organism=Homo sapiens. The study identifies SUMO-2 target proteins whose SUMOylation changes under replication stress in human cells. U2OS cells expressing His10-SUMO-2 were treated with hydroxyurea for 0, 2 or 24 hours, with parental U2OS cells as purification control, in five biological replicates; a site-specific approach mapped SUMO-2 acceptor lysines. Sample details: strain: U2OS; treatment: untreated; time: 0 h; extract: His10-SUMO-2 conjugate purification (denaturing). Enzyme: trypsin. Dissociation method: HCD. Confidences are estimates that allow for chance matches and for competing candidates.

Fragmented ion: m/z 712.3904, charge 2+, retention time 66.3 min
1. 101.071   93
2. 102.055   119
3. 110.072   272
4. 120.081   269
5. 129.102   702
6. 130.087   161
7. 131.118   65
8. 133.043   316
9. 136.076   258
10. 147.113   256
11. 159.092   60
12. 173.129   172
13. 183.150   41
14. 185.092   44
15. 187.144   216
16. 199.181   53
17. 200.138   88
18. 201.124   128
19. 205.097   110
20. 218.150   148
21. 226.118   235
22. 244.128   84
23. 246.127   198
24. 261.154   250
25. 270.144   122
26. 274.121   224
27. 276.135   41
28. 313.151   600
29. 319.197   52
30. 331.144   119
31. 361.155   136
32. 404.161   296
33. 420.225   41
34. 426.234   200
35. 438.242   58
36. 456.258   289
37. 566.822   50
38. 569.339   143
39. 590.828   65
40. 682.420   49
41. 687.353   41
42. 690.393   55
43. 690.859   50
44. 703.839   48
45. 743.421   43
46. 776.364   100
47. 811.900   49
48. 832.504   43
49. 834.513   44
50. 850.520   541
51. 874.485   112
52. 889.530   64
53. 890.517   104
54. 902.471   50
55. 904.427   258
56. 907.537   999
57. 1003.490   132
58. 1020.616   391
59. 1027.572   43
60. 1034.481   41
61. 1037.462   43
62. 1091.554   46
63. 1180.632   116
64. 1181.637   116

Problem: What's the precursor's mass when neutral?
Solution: The calculation (m/z − 1.00728) × 2 returns 1422.766 Da.

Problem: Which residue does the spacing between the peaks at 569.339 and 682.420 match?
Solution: Subtraction gives 113.081, which matches the residue mass of leucine or isoleucine (L/I) (113.084).

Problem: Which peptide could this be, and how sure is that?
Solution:
- [+43.0058]-SLC[+57.0215]LGPALIHTAK: 0.99

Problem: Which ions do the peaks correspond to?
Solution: 907.537 y9, 129.102 y1-H2O, 850.520 y8, 1020.616 y10, 133.043 imm(C(cam)), 404.161 b3, 456.258 y4, 110.072 imm(H), 147.113 y1, 226.118 b2-H2O, 274.121 LC[+57.0215] internal, 246.127 LC[+57.0215]-CO internal, 130.087 y1-NH3, 218.150 y2, 569.339 y5, 201.124 y2-NH3, 331.144 C[+57.0215]LG internal, 1181.637 y11+i, 1180.632 y11, 890.517 y9-NH3, 200.138 y2-H2O, 244.128 b2, 590.828 y11^2, 889.530 y9-H2O, 438.242 y4-H2O, 319.197 y3, 682.420 y6, 832.504 y8-H2O

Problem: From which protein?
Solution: Succinate dehydrogenase cytochrome b560 subunit, mitochondrial (SDHC, Q99643), residues 105 to 117.

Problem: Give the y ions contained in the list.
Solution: y1, y2, y3, y4, y5, y6, y8, y9, y10 and y11.